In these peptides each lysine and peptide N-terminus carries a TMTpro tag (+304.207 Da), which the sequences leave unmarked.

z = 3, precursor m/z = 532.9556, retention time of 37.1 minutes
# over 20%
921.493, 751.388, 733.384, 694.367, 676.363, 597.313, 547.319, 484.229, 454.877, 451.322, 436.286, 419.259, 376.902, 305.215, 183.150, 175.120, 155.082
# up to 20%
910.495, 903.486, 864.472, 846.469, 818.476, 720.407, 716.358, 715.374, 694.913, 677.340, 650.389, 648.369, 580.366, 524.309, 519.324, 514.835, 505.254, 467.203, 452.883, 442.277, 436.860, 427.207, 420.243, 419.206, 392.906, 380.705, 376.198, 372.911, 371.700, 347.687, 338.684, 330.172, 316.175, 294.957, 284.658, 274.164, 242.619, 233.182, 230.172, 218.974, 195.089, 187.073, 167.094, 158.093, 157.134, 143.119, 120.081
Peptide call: NQEGLGPIGHDR
How sure: near certain
Modifications: only the fixed ones | Theoretical neutral mass: 1595.8341 Da | Share of listed intensity explained: 67% | Bond coverage: 10 of 11 | Precursor neutral mass: 1595.845 Da
Peak labels:
733.38: b_4
751.39: y_7
484.23: y_4
547.32: b_2
175.12: y_1
694.37: y_6
419.26: b_1
597.31: y_5
676.36: b_3
921.49: y_9
155.08: internal GP
305.22: tag ion
347.69: y_6²⁺
376.20: y_7²⁺
338.68: y_6-H2O²⁺
903.49: b_6
846.47: b_5
519.32: a_2
467.20: y_4-NH3
427.21: y_3
864.47: y_8
242.62: y_4²⁺
818.48: a_5
677.34: y_6-NH3
195.09: internal GH
648.37: a_3
715.37: b_4-H2O
167.09: internal GH-CO
716.36: b_4-NH3
158.09: y_1-NH3
187.07: internal EG

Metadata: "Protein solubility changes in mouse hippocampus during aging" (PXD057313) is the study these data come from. Taxon: Mus musculus. Sample conditions: run type: fraction series; material: hippocampus; fraction: 27. Digestion protease: trypsin. Spectra were acquired by HCD fragmentation; the instrument was Orbitrap Exploris 480.